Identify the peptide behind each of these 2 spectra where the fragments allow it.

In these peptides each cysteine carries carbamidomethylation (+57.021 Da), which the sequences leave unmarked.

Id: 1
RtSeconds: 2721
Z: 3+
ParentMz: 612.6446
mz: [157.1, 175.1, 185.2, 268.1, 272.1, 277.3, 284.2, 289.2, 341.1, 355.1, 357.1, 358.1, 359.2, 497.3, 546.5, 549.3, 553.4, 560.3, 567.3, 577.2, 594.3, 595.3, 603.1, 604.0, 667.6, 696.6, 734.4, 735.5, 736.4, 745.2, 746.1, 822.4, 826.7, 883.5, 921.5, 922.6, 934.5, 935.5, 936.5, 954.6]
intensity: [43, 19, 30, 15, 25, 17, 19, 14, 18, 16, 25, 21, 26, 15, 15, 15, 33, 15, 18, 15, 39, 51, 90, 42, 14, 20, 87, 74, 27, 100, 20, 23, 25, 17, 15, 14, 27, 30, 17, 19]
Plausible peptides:
  AIYPGWGHASENPALPR (very strong)
Mass error: +0.3 ppm
Source protein: Acetyl-CoA carboxylase, putative (Tb08.10K10.720, Q57YR7)
Protein positions: 116-132
Organism: Trypanosoma brucei
Marked peaks: 157.1 is a2 or y1-H2O | 175.1 is y1 | 185.2 is b2 | 272.1 is y2 | 277.3 is y5 2+ | 497.3 is y14 3+ | 546.5 is y10 2+ | 553.4 is y5 | 696.6 is y13 2+ | 745.2 is y14 2+ | 822.4 is b16-H2O 2+ | 826.7 is y15 2+ | 883.5 is y8 | 954.6 is y9

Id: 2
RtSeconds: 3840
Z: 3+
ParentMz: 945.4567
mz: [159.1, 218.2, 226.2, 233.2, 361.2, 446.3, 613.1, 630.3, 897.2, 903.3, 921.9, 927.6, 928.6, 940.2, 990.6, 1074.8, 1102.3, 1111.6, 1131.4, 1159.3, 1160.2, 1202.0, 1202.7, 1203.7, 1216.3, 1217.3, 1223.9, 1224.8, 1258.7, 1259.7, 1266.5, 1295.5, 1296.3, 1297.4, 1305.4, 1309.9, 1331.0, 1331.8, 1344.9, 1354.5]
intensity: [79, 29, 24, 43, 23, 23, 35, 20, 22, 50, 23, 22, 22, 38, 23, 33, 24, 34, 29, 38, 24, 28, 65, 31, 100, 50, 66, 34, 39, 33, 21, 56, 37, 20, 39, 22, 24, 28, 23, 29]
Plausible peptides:
  AGPYGQIFRPDNFIFGQSGAGNNWAK plus a sodium ion in place of a proton (+21.982 Da), site not determined (weak)
Marked peaks: 159.1 is immonium W | 218.2 is y2 | 226.2 is b3 | 361.2 is a4 | 446.3 is b5 | 613.1 is b11 2+ | 921.9 is y25 3+ | 990.6 is b9 | 1074.8 is y19 2+ | 1102.3 is b21 2+ | 1131.4 is y20 2+ | 1159.3 is b22 2+ | 1216.3 is b23 2+ | 1223.9 is y22 2+ | 1305.4 is y23 2+ | 1344.9 is b25 2+ or y24-H2O 2+

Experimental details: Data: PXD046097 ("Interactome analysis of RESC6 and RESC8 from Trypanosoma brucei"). Species of origin: Trypanosoma brucei. The study asks how the organizer protein RESC14 shapes protein interactions within the RNA editing substrate binding complex in Trypanosoma brucei mitochondria. RESC6 and RESC8 were TurboID-tagged in a RESC14 RNAi background, biotinylated mitochondrial proteins were pulled down with streptavidin, and the parental 29-13 cells served as the negative control. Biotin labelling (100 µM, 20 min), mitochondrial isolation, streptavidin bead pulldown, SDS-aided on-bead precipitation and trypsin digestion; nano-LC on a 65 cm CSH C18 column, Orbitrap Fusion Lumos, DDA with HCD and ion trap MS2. The digesting enzyme was trypsin. Acquired on Orbitrap Fusion Lumos with HCD. Expect fragment mass errors of up to 0.5 m/z.